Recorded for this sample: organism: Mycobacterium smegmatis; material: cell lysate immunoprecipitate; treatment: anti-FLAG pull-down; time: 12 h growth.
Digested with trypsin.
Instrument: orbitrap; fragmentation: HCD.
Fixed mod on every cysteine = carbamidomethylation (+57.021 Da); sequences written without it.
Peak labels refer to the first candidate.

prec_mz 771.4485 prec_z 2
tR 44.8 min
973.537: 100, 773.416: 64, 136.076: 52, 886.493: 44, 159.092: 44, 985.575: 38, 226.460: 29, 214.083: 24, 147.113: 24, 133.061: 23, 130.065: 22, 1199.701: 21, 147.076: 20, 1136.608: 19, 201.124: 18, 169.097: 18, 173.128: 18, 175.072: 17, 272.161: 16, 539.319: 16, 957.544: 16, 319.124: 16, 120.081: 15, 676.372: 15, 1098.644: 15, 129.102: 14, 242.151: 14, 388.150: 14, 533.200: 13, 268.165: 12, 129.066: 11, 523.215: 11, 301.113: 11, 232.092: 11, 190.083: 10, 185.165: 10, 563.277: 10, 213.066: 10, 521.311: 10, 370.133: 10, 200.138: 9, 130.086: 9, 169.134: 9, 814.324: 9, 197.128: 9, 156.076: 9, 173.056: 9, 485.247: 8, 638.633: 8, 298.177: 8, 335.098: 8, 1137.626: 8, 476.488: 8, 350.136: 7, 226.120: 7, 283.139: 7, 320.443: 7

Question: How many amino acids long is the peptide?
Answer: It has 15 residues.

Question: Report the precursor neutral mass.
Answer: Mass (neutral) 1540.882 Da, computed as (m/z − 1.00728) × 2.

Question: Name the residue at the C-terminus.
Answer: Arginine, written R.

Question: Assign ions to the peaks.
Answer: 676.372 y6, 773.416 y7, 886.493 y8, 985.575 y9, 1098.644 y10, 1199.701 y11, 201.124 b2, 272.161 b3, 539.319 b6-H2O, 173.128 a2, 242.151 VAA internal, 298.177 LPS internal

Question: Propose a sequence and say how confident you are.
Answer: TVAATLVLPSAETLR, probability 99%

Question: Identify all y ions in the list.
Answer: y6, y7, y8, y9, y10 and y11.

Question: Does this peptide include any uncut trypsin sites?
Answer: Missed cleavages: none.

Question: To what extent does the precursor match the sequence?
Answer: Using the theoretical m/z of 771.4485, one obtains an error of 0.0 ppm.